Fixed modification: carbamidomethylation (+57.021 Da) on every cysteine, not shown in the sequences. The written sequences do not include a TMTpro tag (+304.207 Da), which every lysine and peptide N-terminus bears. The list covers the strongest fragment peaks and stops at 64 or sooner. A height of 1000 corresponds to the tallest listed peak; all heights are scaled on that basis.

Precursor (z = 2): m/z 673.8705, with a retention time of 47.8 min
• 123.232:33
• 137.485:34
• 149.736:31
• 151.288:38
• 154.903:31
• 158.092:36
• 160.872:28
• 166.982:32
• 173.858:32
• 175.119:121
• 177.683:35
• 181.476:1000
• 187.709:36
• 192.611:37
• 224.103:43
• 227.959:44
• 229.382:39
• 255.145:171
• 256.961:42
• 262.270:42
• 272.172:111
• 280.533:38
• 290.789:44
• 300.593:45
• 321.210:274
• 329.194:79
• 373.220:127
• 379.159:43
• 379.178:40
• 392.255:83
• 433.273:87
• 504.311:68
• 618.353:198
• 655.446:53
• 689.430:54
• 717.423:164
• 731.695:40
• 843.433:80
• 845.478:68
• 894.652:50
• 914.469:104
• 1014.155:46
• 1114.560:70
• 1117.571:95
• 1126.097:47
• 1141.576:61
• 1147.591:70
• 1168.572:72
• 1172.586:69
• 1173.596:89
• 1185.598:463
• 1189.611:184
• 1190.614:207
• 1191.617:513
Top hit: QANVQETPR
Confidence: high, 99%
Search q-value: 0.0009 | Protein: Acid sphingomyelinase-like phosphodiesterase 3b (Smpdl3b, P58242) | Location: 346-354 | Observed mass: 1345.726 Da
Peak identities:
- y_1 +R, 175.119
- y_2 +P, 272.172
- y_3 +T, 373.220
- y_7, 843.433
- y_8 +A, 914.469
- b_1 +Q, 433.273
- b_2 +A, 504.311
- b_3 +N, 618.353
- b_4 +V, 717.423
- b_5 +Q, 845.478
- y_1-NH3, 158.092
- y_2-NH3, 255.145
- a_4, 689.430

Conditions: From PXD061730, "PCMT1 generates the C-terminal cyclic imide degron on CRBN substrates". The study covers Homo sapiens and Mus musculus. Experimental condition: run type: fraction series; material: hippocampus; tmt channels: wild type and Crbn knockout mice (4 each); fraction: 10. The protease used was trypsin. Fragment spectra were generated by HCD and measured on Orbitrap Eclipse.